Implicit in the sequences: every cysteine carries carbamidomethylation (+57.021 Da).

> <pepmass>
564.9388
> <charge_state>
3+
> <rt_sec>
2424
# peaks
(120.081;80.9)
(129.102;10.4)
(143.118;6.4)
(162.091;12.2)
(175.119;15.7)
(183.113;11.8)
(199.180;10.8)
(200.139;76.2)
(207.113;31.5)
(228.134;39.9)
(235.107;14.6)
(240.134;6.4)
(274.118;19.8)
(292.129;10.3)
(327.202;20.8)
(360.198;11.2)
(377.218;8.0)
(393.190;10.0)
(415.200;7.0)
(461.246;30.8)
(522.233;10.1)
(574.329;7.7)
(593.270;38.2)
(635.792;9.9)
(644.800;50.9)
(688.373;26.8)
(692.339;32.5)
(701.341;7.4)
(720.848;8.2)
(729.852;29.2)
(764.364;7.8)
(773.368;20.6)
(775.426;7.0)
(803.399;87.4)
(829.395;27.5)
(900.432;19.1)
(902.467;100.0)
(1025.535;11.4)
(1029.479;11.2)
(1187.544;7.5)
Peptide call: FSGLTGTEAHVAESMR 99%
Modifications: none
Calculated monoisotopic mass: 1691.7937 Da
Precursor mass error: +0.5 ppm
Backbone bonds with an ion: 13 of 15
Taxon: Homo sapiens
Observed mass: 1691.795 Da
Order taken from the database: G6-T7, S14-M15
Assigned peaks: 120.08 immonium F, 175.12 y1, 207.11 a2, 235.11 b2, 274.12 b3-H2O, 292.13 b3, 393.19 y3, 415.20 y7^2+, 522.23 y4, 593.27 y5, 635.79 y12-H2O^2+, 644.80 y12^2+, 692.34 y6, 701.34 y13^2+, 720.85 y14-H2O^2+, 729.85 y14^2+, 764.36 y15-H2O^2+, 773.37 y15^2+, 829.40 y7, 900.43 y8, 1029.48 y9, 1187.54 y11

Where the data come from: Source species: Homo sapiens. Fragmentation | HCD.